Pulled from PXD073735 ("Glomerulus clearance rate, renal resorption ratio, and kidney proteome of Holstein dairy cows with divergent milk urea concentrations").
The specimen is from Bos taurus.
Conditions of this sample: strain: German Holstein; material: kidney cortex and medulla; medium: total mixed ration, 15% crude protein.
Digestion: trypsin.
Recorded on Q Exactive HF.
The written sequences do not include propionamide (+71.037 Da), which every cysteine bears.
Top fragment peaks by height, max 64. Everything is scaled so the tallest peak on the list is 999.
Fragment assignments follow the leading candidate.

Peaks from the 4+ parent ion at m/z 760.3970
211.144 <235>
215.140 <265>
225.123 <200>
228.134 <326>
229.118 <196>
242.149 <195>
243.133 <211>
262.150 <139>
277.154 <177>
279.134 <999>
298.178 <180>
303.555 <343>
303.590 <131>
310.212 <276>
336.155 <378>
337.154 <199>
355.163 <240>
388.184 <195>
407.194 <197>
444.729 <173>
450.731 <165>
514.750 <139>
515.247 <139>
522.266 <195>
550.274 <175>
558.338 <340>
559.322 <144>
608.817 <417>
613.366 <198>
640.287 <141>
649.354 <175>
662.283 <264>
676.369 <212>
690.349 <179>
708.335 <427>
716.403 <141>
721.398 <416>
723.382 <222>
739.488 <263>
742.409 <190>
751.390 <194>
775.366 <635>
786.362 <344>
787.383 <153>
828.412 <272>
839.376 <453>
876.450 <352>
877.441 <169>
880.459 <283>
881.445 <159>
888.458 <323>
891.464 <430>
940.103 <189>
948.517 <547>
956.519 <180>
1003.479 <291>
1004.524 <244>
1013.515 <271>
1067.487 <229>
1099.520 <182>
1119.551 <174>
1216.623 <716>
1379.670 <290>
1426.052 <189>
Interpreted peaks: 891.46 = y8, 1004.52 = y9, 1119.55 = y10, 1216.62 = y11, 608.82 = y11++, 1379.67 = y12, 690.35 = y12++, 828.41 = y14++, 662.28 = b6, 775.37 = b7, 888.46 = b8, 298.18 = internal SPL, 310.21 = internal PLV
Possible peptides:
1. IM(ox)DATNILVSPLVYLYPDIPKEDAFGK | probable, 90%
Calculated monoisotopic mass: 3037.5722 Da | Matched intensity: 26% | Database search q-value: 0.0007 | From protein: Signal transducer and activator of transcription 3 (STAT3, P61635) | Order not shown by the fragments: I1-N6, V9-V13, Y14-L15, P20-K27